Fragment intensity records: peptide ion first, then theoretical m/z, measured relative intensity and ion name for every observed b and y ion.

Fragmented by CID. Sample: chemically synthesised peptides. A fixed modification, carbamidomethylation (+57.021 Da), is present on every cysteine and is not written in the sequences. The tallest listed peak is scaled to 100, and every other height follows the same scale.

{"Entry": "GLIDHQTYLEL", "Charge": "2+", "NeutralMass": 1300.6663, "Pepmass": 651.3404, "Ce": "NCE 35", "peaks": [[261.145, 7, "y2"], [374.229, 7, "y3"], [464.730, 3, "b8++"], [521.272, 11, "b9++"], [536.283, 1, "b5"], [537.292, 5, "y4"], [566.288, 2, "y9++"], [585.793, 100, "b10++"], [622.830, 4, "y10++"], [664.341, 2, "b6"], [765.389, 10, "b7"], [766.398, 3, "y6"], [928.452, 24, "b8"], [1018.484, 1, "y8"], [1041.536, 42, "b9"], [1170.579, 6, "b10"]]}

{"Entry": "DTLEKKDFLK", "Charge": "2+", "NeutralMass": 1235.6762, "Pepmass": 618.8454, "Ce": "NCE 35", "peaks": [[217.082, 4, "b2"], [260.197, 12, "y2"], [330.166, 4, "b3"], [358.203, 4, "b6++"], [389.745, 4, "y6++"], [407.265, 27, "y3"], [415.716, 5, "b7++"], [454.266, 7, "y7++"], [459.209, 8, "b4"], [489.251, 33, "b8++"], [510.808, 36, "y8++"], [522.292, 21, "y4"], [545.793, 30, "b9++"], [561.332, 100, "y9++"], [587.304, 20, "b5"], [650.387, 18, "y5"], [715.398, 8, "b6"], [778.482, 25, "y6"], [830.425, 19, "b7"], [907.525, 19, "y7"], [977.494, 20, "b8"], [1020.609, 5, "y8"], [1090.578, 44, "b9"]]}

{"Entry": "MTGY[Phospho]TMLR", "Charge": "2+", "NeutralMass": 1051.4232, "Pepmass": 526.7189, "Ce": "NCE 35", "peaks": [[175.119, 4, "y1"], [233.095, 22, "b2"], [288.203, 4, "y2"], [410.675, 7, "y6++"], [419.243, 4, "y3"], [461.199, 28, "y7++"], [520.291, 11, "y4"], [634.194, 1, "b5"], [763.321, 5, "y5"], [765.235, 2, "b6"], [820.342, 100, "y6"], [878.319, 5, "b7"], [921.390, 29, "y7"]]}

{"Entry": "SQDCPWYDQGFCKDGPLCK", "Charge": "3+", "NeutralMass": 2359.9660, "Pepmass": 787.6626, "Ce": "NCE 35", "peaks": [[331.125, 3, "b3"], [489.231, 1, "y8++"], [491.155, 5, "b4"], [562.765, 1, "y9++"], [574.302, 5, "y5"], [591.276, 3, "y10++"], [655.305, 7, "y11++"], [689.329, 2, "y6"], [712.818, 9, "y12++"], [774.288, 2, "b6"], [794.350, 2, "y13++"], [887.390, 5, "y14++"], [894.343, 3, "b14++"], [922.854, 1, "b15++"], [935.916, 80, "y15++"], [937.351, 7, "b7"], [977.454, 2, "y8"], [1015.932, 32, "y16++"], [1052.378, 2, "b8"], [1073.445, 100, "y17++"], [1107.938, 2, "b18++"], [1180.436, 1, "b9"], [1309.603, 1, "y11"]]}

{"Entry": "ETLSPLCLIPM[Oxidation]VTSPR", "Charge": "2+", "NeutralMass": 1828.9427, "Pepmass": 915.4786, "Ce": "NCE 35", "peaks": [[359.204, 3, "y3"], [431.214, 1, "b4"], [460.251, 3, "y4"], [559.320, 2, "y5"], [595.307, 1, "y10++"], [641.350, 1, "b6"], [700.375, 16, "y12++"], [743.891, 11, "y13++"], [800.433, 2, "y14++"], [801.381, 4, "b7"], [803.408, 100, "y7"], [1027.549, 21, "b9"], [1029.576, 8, "y9"], [1189.607, 7, "y10"], [1370.706, 2, "b12"], [1399.744, 12, "y12"], [1471.754, 3, "b13"], [1486.776, 2, "y13"], [1558.786, 1, "b14"]]}

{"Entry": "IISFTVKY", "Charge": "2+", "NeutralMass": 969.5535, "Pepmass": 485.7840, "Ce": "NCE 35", "peaks": [[182.081, 14, "y1"], [227.175, 28, "b2"], [310.176, 4, "y2"], [314.207, 3, "b3"], [395.247, 6, "b7++"], [409.245, 2, "y3"], [510.292, 5, "y4"], [562.324, 2, "b5"], [657.361, 5, "y5"], [661.392, 11, "b6"], [744.393, 100, "y6"], [789.487, 19, "b7"], [857.477, 2, "y7"]]}

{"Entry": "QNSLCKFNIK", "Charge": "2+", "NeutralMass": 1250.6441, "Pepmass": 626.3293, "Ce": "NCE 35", "peaks": [[243.109, 17, "b2"], [521.308, 33, "y4"], [553.277, 33, "b9++"], [562.300, 33, "y9++"], [603.255, 50, "b5"], [809.434, 33, "y6"], [1009.550, 100, "y8"], [1105.546, 33, "b9"]]}

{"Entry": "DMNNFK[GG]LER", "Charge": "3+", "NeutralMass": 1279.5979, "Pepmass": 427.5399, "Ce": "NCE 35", "peaks": [[152.584, 2, "y2++"], [175.119, 5, "y1"], [209.126, 2, "y3++"], [247.075, 13, "b2"], [304.162, 18, "y2"], [330.195, 38, "y4++"], [361.118, 2, "b3"], [403.730, 21, "y5++"], [417.246, 81, "y3"], [460.751, 11, "y6++"], [475.161, 7, "b4"], [489.229, 4, "b7++"], [517.773, 100, "y7++"], [553.750, 1, "b8++"], [583.293, 14, "y8++"], [622.229, 14, "b5"], [659.383, 3, "y4"], [806.452, 2, "y5"]]}